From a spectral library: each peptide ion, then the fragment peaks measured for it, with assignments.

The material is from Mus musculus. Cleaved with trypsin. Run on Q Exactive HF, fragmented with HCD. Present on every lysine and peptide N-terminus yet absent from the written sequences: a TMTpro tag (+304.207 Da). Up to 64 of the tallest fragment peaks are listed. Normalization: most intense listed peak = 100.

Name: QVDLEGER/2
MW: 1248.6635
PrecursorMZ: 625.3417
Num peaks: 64
102.056 6 Imm-E
105.295 3
110.072 5
112.088 6 Imm-R-NH3
116.071 3
120.082 5
158.093 12 y1-NH3
175.120 67 y1
187.072 5 int EG
207.136 3
230.115 10
230.171 13
232.112 3
233.182 3
252.136 3
254.115 3
302.833 10
305.216 5 intact tag
326.147 4
341.100 3
344.158 10 y3-NH3
355.772 6
355.789 3
361.185 46 y3
381.179 3
398.242 3
405.280 4 a1
427.919 3
433.274 17 b1
433.490 3
451.323 4
452.216 3
473.201 4 y4-NH3
490.228 4 y4
504.354 3 a2
521.757 3
532.345 5 b2
538.355 10
586.285 3 y5-NH3
593.039 3
603.313 100 y5
647.373 46 b3
672.372 10
718.340 11 y6
732.405 4
760.456 9 b4
803.349 3
817.409 11 y7
889.501 10 b5
946.519 3 b6
962.373 3
975.335 3
1020.512 4
1029.926 3
1071.514 11
1075.528 13
1077.535 9
1087.546 9
1088.541 36
1089.538 40
1092.549 33
1093.555 47
1094.559 57
1188.250 3
Certainty: 99%

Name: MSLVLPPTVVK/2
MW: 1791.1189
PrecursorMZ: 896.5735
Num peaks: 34
136.076 11
146.026 8
167.272 9
208.899 9
248.271 10
250.052 8
302.833 31
305.215 11 intact tag
345.460 8
351.924 9
354.819 16
354.831 49
396.661 11
413.968 11
419.012 9
428.595 9
436.258 11 b1
438.998 9
441.114 9
451.323 43 y1
470.098 11
482.381 9
523.290 37 b2
550.392 12 y2
636.375 52 b3
642.207 11
707.450 14 a4
735.446 57 b4
789.498 14
826.309 11
848.528 50 b5
944.617 100 y6
1350.373 12
1419.301 46
Certainty: 99%

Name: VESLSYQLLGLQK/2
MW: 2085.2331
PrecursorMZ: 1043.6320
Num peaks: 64
101.072 6 Imm-Q
136.077 10 Imm-Y
179.171 3
230.171 25
232.178 3
233.181 22
233.188 9
242.151 3 int QL
248.195 3
292.130 11 int YQ
305.215 41 intact tag
376.289 37 a1
379.162 10 int SYQ
388.289 20
401.737 3
404.284 74 b1
405.215 3 int YQL
451.322 71 y1
492.248 7 int LSYQ
505.334 8 a2
533.328 59 b2
561.371 6 y2-H2O
562.355 19 y2-NH3
579.382 55 y2
588.353 3
590.351 3
592.366 8 a3
602.352 10 b3-H2O
620.362 67 b3
687.440 6
692.467 27 y3
705.451 23 a4
715.435 11 b4-H2O
733.447 54 b4
749.489 100 y4
792.483 8 a5
802.468 30 b5-H2O
820.479 67 b5
862.573 53 y5
955.549 8 a6
965.532 28 b6-H2O
975.658 31 y6
983.543 25 b6
1000.568 20
1083.607 14 a7
1085.707 3
1086.694 12 y7-NH3
1093.586 6 b7-H2O
1103.715 11 y7
1111.602 95 b7
1196.690 3 a8
1224.686 43 b8
1266.775 6 y8
1267.777 6 y8 isotope
1337.770 23 b9
1353.811 11 y9
1394.795 15 b10
1507.876 8 b11
1635.931 3 b12
1909.079 6
1925.106 9
1926.118 15
1929.125 8
1931.121 8
Certainty: 99%

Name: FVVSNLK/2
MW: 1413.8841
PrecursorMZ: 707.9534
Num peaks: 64
136.076 12
157.098 11
167.082 9
230.171 54
232.178 10
233.181 20
238.119 12
285.670 57
305.215 41 intact tag
320.199 15
334.197 78
368.726 18
382.724 13
385.172 12
388.288 13
406.263 33
414.280 14
424.288 20 a1
442.261 83
442.275 32
451.321 100 y1
452.284 66 b1
456.258 43
477.252 10
491.353 12
513.312 25
519.348 28
523.358 13 a2
523.792 21
534.359 24
537.790 10
551.353 60 b2
564.406 47 y2
570.334 98
632.432 34
647.445 16
650.422 41 b3
675.459 20
675.959 28
678.449 17 y3
693.448 14
703.470 44
718.481 15
737.456 17 b4
764.486 16
765.482 43 y4
816.555 20
851.500 20 b5
864.551 21 y5
899.594 9
911.511 10
948.572 32
963.622 11 y6
964.580 15 b6
1188.776 10
1189.771 16
1192.780 10
1193.781 12
1194.787 18
1252.768 13
1253.764 22
1256.771 10
1257.773 17
1259.777 20
Certainty: 99%